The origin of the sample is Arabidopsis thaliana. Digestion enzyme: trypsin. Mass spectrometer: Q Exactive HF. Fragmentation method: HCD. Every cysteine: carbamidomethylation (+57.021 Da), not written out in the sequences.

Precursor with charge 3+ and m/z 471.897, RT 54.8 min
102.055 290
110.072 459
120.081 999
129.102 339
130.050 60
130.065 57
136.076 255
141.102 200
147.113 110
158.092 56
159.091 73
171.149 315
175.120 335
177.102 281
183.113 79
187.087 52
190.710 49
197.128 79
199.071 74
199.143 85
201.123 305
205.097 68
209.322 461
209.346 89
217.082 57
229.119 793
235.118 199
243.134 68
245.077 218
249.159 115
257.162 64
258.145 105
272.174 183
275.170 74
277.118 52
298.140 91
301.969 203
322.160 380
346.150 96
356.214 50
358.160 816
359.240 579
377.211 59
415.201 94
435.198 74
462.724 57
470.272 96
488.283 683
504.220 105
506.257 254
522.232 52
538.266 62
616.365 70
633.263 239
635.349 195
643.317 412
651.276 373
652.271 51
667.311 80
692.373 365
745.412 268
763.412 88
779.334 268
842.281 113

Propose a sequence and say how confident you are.
HPEASEAGFEALR (prob. 0.99)

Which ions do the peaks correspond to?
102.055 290 Imm-E
110.072 459 Imm-H
120.081 999 Imm-F
129.102 339 ?
130.050 60 ?
130.065 57 ?
136.076 255 ?
141.102 200 ?
147.113 110 ?
158.092 56 y(1)-NH3
159.091 73 ?
171.149 315 ?
175.120 335 y(1)
177.102 281 int(GF-CO)
183.113 79 ?
187.087 52 ?
190.710 49 ?
197.128 79 ?
199.071 74 int(SE-H2O)
199.143 85 ?
201.123 305 ?
205.097 68 int(GF)
209.322 461 ?
209.346 89 ?
217.082 57 int(SE)
229.119 793 ?
235.118 199 b(2)
243.134 68 ?
245.077 218 ?
249.159 115 ?
257.162 64 ?
258.145 105 ?
272.174 183 ?
275.170 74 ?
277.118 52 int(FE)
298.140 91 int(PEA)
301.969 203 ?
322.160 380 ?
346.150 96 b(3)-H2O
356.214 50 ?
358.160 816 ?
359.240 579 y(3)
377.211 59 ?
415.201 94 ?
435.198 74 b(4)
462.724 57 ?
470.272 96 y(4)-H2O
488.283 683 y(4)
504.220 105 b(5)-H2O
506.257 254 ?
522.232 52 b(5)
538.266 62 ?
616.365 70 ?
633.263 239 b(6)-H2O
635.349 195 y(5)
643.317 412 ?
651.276 373 b(6)
652.271 51 ?
667.311 80 ?
692.373 365 y(6)
745.412 268 ?
763.412 88 y(7)
779.334 268 b(8)
842.281 113 ?

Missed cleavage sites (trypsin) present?
Zero.

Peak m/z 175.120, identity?
m/z 175.120 is assigned as y(1), that is, the last residue (R), charge 1+.

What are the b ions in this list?
b2, b4, b5, b6 and b8.